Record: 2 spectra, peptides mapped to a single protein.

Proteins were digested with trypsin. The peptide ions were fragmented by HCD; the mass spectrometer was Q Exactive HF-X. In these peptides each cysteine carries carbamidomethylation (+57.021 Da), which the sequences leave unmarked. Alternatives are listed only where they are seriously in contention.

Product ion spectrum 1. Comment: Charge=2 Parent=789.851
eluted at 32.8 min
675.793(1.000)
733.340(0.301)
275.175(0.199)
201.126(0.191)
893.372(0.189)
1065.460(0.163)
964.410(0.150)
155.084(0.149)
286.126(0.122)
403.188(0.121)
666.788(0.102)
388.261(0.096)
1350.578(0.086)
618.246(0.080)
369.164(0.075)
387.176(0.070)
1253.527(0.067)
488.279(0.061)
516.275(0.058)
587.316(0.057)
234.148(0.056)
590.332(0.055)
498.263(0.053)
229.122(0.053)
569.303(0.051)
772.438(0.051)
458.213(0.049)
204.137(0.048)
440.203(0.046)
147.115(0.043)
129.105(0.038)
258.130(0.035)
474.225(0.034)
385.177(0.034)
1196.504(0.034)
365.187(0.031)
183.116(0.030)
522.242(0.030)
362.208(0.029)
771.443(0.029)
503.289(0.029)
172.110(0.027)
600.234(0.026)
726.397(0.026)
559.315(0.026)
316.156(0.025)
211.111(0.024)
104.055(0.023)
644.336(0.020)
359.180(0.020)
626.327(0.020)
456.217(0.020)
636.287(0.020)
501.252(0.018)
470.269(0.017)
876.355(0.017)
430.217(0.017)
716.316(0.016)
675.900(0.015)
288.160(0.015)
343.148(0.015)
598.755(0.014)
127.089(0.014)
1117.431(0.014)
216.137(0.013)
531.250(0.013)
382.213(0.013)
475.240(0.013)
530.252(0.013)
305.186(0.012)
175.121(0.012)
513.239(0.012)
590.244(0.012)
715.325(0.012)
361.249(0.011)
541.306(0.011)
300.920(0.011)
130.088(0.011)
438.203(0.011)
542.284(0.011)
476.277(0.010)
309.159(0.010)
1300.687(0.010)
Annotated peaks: 104.055 [immonium M], 127.089 [int. PG-CO], 129.105 [y1-H2O+], 130.088 [y1-NH3+], 147.115 [y1+], 155.084 [int. PG], 201.126 [a2+], 211.111 [b2-H2O+], 216.137 [y2-H2O+], 229.122 [b2+], 234.148 [y2+], 286.126 [int. PGM], 288.160 [y3-NH3+], 305.186 [y3+], 362.208 [y4+], 365.187 [b4-H2O+], 387.176 [int. PGMT], 458.213 [int. PGMTA], 522.242 [y5+], 590.244 [y11-NH3++], 598.755 [y11++], 618.246 [int. PGMTAC], 636.287 [y6+], 666.788 [y13-H2O++], 675.793 [y13++], 715.325 [y7-H2O+], 716.316 [y7-NH3+], 733.340 [y7+], 893.372 [y8+], 964.410 [y9+], 1065.460 [y10+], 1196.504 [y11+], 1253.527 [y12+], 1350.578 [y13+]
Putative peptide: EVPGMTACPNCGASK
Match probability: 99%

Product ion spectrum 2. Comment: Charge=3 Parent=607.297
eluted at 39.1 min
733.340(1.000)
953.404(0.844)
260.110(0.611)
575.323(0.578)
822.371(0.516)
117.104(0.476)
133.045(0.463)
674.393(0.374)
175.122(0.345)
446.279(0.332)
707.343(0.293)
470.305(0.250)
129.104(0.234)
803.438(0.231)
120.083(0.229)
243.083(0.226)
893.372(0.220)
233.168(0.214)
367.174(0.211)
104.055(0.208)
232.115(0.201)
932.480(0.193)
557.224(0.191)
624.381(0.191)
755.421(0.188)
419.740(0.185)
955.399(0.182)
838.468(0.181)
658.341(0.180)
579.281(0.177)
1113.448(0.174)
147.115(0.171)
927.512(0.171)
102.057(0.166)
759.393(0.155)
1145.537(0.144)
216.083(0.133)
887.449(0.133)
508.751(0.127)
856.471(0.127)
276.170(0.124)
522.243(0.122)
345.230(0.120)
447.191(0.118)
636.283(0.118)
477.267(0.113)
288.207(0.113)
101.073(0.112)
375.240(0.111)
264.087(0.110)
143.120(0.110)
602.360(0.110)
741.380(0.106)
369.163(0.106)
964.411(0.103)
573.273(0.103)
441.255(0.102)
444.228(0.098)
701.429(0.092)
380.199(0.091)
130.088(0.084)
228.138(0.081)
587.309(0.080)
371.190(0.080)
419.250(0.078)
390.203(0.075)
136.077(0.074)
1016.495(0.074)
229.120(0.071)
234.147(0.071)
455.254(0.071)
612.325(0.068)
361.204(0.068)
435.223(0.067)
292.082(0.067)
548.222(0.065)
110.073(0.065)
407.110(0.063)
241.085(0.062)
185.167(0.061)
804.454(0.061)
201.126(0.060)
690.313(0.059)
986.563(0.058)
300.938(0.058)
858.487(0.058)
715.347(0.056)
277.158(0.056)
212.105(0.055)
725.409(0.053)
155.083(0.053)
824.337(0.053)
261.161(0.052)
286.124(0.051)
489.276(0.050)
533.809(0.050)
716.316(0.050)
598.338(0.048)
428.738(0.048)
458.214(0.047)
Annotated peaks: 102.057 [immonium E], 104.055 [immonium M], 129.104 [y1-H2O+], 130.088 [y1-NH3+], 133.045 [immonium C(cam)], 147.115 [y1+], 234.147 [y2+], 286.124 [int. PGM], 367.174 [y7++], 428.738 [b8++], 447.191 [y8++], 455.254 [b9-H2O++], 458.214 [int. PGMTA], 470.305 [b4+], 522.243 [y5+], 624.381 [b6+], 636.283 [y6+], 716.316 [y7-NH3+], 733.340 [y7+], 755.421 [b7+], 838.468 [b8-H2O+], 856.471 [b8+], 893.372 [y8+], 927.512 [b9+], 964.411 [y9+]
Putative peptide: KLEVPGMTACPNCGASK
Match probability: 99%

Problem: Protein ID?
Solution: Large ribosomal subunit protein bL32 (rpmF, A0A1D2KPS4, Brochothrix thermosphacta).

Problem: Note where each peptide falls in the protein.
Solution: KLEVPGMTACPNCGASK (21-37), EVPGMTACPNCGASK (23-37).

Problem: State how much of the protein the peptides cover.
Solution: The covered part amounts to 17 of 59 residues (29%).